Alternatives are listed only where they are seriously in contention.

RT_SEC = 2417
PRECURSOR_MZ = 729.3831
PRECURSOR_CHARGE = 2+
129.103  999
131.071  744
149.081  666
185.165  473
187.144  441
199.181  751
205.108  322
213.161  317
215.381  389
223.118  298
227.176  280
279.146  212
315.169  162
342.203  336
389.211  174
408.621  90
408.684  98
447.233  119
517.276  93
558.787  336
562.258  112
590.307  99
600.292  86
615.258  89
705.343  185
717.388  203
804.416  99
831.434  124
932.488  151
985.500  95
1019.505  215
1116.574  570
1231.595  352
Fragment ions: y3+ +QNK = 389.211 | y4+ +Q = 517.276 | y6+ +SL = 717.388 | y7+ +N = 831.434 | y8+ +T = 932.488 | y9+ +S = 1019.505 | y10+ +P = 1116.574 | y10++ = 558.787 | y11+ +D = 1231.595 | b2+ +IL = 227.176 | b3+ +D = 342.203 | y1-H2O+ = 129.103 | a2+ = 199.181 | internal NSL = 315.169
Peptide matches:
* ILDPSTNSLQQNK, probability 99%
Formula: C61H104N18O23
Precursor mass error: -0.4 ppm
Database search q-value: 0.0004
Protein match: phosphoinositide 5-phosphatase (PF3D7_0705500, Q8IC15)
Protein positions: 1557-1569
Taxon: Plasmodium falciparum
Order taken from the database: S8-L9, Q11-K13

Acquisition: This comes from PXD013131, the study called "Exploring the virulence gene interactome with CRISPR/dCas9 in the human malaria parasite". Sample from Plasmodium falciparum 3D7. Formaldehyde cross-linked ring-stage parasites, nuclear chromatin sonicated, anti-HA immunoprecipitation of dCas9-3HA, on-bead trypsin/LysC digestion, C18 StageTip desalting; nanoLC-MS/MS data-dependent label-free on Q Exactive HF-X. Protease for the digest: trypsin. Data were collected with HCD fragmentation on Q Exactive HF-X.